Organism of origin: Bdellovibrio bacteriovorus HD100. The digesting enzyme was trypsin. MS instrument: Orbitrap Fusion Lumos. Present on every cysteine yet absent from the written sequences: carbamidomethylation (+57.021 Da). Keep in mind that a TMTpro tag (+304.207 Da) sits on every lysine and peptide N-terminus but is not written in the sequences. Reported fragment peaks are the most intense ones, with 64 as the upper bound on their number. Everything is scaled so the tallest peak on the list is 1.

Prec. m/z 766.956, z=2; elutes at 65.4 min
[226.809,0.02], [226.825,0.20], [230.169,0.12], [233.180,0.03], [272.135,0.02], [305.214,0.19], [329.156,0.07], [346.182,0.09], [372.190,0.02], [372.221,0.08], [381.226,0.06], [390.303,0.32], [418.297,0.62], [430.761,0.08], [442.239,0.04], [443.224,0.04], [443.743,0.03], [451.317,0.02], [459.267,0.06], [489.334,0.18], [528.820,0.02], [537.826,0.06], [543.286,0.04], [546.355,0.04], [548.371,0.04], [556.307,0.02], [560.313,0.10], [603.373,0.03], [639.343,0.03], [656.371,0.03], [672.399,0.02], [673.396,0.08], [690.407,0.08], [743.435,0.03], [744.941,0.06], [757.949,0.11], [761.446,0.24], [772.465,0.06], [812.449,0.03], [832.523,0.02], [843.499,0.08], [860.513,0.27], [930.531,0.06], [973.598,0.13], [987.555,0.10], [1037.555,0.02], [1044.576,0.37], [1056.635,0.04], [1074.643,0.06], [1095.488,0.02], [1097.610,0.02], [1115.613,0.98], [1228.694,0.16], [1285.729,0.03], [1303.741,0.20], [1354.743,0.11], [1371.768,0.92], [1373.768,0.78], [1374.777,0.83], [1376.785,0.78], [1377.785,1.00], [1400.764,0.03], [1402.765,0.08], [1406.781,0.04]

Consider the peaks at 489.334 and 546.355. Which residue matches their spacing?
The interval measures 57.021 and matches glycine (G), residue mass 57.021.

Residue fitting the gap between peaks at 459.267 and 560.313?
The separation is 101.046, consistent with threonine (T) at residue mass 101.048.

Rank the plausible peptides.
IAGGSAVITLGGGR, probability 99%

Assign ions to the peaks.
346.182 is y4; 459.267 is y5; 560.313 is y6; 673.396 is y7; 772.465 is y8; 843.499 is y9; 930.531 is y10; 987.555 is y11; 1044.576 is y12; 1115.613 is y13; 418.297 is b1; 489.334 is b2; 546.355 is b3; 603.373 is b4; 690.407 is b5; 761.446 is b6; 860.513 is b7; 973.598 is b8; 1074.643 is b9; 272.135 is y3-NH3; 329.156 is y4-NH3; 442.239 is y5-NH3; 543.286 is y6-NH3; 656.371 is y7-NH3; 1097.610 is y13-H2O; 672.399 is b5-H2O; 743.435 is b6-H2O; 1056.635 is b9-H2O; 390.303 is a1; 832.523 is a7; 757.949 is parent-H2O^2; 305.214 is cleaved tag

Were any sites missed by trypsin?
None were missed.